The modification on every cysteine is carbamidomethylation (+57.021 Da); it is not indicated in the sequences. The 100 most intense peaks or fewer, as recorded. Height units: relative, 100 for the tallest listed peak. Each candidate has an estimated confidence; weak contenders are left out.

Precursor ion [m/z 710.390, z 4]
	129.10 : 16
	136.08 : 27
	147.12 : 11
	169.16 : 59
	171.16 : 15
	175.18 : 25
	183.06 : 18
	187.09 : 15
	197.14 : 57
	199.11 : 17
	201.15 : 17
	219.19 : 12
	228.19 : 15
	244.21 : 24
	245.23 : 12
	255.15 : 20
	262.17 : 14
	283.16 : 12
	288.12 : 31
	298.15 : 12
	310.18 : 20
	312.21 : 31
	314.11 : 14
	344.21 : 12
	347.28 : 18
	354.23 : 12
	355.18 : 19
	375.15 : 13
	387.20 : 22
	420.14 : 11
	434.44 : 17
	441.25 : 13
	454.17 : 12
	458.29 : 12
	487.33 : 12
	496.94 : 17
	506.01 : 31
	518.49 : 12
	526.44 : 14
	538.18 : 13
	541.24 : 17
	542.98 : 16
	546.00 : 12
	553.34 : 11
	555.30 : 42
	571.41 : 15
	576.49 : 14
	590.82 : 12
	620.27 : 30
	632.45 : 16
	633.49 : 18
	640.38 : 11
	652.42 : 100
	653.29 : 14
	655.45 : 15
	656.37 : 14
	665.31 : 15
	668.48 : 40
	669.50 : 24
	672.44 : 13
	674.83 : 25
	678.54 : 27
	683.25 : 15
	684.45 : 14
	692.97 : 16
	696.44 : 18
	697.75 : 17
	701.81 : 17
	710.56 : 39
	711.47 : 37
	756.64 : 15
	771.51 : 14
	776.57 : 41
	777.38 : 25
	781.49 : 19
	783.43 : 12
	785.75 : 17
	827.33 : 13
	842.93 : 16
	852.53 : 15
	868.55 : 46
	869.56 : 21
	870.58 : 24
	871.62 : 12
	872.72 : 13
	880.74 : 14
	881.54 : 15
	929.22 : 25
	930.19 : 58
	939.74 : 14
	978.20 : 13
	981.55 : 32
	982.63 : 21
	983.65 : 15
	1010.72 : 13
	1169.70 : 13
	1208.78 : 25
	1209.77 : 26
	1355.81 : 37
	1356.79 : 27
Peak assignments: 169.16 (a2), 175.18 (y1), 197.14 (b2), 310.18 (b3), 312.21 (y2), 441.25 (y3), 555.30 (y4), 576.49 (y10++), 668.48 (y5), 678.54 (y12++ or b6-H2O), 692.97 (b14++), 696.44 (b6), 776.57 (y14++), 781.49 (y6), 783.43 (b7), 868.55 (y7), 869.56 (y7 M+1), 870.58 (y16++), 981.55 (y8), 982.63 (y8 M+1), 1208.78 (y11), 1355.81 (y12), 1356.79 (y12 M+1)
Possible peptides: {"VPIPW[Trp->Kynurenin]VSGTSASTPVFGGILSLINEHR": "80%"}

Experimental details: The sample was taken from Homo sapiens. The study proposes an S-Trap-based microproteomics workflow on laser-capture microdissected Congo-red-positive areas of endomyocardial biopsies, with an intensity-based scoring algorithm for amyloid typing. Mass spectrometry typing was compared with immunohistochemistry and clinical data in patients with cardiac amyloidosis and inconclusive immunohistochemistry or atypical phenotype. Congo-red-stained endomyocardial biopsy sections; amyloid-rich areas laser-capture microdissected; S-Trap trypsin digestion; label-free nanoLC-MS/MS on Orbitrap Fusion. Sample details: material: endomyocardial biopsy, amyloid-rich microdissected area; clinical group: cardiac amyloidosis; extract: S-Trap tryptic digest. Protease used: trypsin. Setup: Orbitrap Fusion, HCD. Fragments were measured at unit resolution, so match them within 0.5 m/z.